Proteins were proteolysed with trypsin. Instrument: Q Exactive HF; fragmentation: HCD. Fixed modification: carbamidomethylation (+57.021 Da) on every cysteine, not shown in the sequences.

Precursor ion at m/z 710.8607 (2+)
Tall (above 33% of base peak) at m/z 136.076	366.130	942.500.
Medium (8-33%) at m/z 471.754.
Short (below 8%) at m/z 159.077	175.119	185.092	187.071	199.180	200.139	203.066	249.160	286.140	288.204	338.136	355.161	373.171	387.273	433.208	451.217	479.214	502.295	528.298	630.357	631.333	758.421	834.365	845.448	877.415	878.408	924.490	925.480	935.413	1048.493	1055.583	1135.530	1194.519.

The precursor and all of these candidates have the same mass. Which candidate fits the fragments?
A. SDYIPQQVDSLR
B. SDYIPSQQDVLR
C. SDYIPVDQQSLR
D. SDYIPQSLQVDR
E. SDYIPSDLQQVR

B; SDYIPSQQDVLR. Match counts for b and y ions: 10 for A, 14 for B, 10 for C, 10 for D and 10 for E.

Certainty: firm, 99%
Fragment ions: y8+ 942.500, Y immonium 136.076, b3+ 366.130, y8++ 471.754, y7+ 845.448, b2+ 203.066, y9+ 1055.583, a4+ 451.217, b4+ 479.214, y6+ 758.421, y3+ 387.273, y9++ 528.298, y8-NH3+ 925.480, y5+ 630.357, y1+ 175.119, y8-H2O+ 924.490, a3+ 338.136, int(PS) 185.092, y2+ 288.204, y4+ 502.295
Likely interfering peptide: DAVSITEDEQWK (2+), giving b2+ 187.071, b3+ 286.140, b4+ 373.171, y6+ 834.365, y7+ 935.413, y8+ 1048.493, y9+ 1135.530